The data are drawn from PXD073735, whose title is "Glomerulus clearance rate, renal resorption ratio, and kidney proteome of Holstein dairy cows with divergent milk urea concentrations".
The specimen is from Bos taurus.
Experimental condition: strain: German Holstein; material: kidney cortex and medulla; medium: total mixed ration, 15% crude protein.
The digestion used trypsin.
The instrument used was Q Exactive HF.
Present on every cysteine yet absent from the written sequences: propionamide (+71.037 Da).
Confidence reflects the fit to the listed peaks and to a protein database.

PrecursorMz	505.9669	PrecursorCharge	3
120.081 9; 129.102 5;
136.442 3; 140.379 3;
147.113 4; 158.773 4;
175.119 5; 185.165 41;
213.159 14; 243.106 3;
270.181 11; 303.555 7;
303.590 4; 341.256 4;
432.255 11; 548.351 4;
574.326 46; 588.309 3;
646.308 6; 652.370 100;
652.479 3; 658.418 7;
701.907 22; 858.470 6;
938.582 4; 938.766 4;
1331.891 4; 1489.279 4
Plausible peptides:
* LVGVPAALDLIISGR plus a sodium ion in place of a proton (+21.982 Da), site not determined (confidence 90%)
From protein: Peroxisomal bifunctional enzyme (EHHADH, A0AAA9SND8)
Taxon: Bos taurus
Measured neutral mass: 1514.879 Da
Identified fragments: 175.119 y1, 432.255 y4, 658.418 y6, 574.326 y11^2, 652.370 y13^2, 701.907 y14^2, 213.159 b2, 270.181 b3, 858.470 b9, 185.165 a2